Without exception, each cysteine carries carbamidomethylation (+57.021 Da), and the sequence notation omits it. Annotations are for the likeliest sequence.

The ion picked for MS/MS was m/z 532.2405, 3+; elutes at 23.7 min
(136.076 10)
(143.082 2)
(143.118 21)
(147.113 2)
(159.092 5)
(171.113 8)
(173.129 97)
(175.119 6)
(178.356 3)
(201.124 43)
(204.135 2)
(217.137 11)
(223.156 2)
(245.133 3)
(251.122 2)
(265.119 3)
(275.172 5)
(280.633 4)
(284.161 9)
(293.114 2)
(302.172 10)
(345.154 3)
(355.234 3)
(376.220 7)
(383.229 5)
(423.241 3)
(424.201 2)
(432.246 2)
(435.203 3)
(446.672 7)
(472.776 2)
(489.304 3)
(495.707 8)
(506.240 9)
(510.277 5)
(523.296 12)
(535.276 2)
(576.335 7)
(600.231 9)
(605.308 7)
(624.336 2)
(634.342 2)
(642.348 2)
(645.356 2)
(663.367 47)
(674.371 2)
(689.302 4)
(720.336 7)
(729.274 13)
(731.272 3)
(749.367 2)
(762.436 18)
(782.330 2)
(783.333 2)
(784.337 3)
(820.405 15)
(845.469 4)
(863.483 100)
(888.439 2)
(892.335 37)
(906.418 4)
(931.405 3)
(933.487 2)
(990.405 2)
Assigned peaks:
imm. W 159.09
y1+ 175.12
a2+ 223.16
b5++ 280.63
b6++ 345.15
y3+ 435.20
b8++ 495.71
y4+ 506.24
y5+ 605.31
b6+ 689.30
y6+ 720.34
y7+ 906.42
b8+ 990.41
Sequence: HIGHDEWDVAMER
Chance of being right: 90%
Next best: none
Molecular formula: C68H99N21O22S
Calculated mass: 1593.6994 Da
Error: +0.2 ppm
Intensity explained: 10%
Source protein: NADH dehydrogenase [ubiquinone] 1 alpha subcomplex subunit 1 (At3g08610, Q9C9Z5)
Location: 39-51
Precursor neutral mass: 1593.700 Da
Further peaks fit a co-eluting peptide: TVTVSSLTAGK/2 at m/z 532.30, with y1+ 147.11, b2+ 201.12, y2+ 204.14, y3+ 275.17, b3+ 302.17, y4+ 376.22, y5+ 489.30, y6+ 576.34, y7+ 663.37, y8+ 762.44, y9+ 863.48

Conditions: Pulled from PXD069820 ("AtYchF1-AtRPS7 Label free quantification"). Biological source: Arabidopsis thaliana. Conditions of this sample: material: whole seedlings; time: 11 days old. Proteins were subjected to digestion with trypsin. MS2 spectra: HCD, acquired on Orbitrap Fusion Lumos.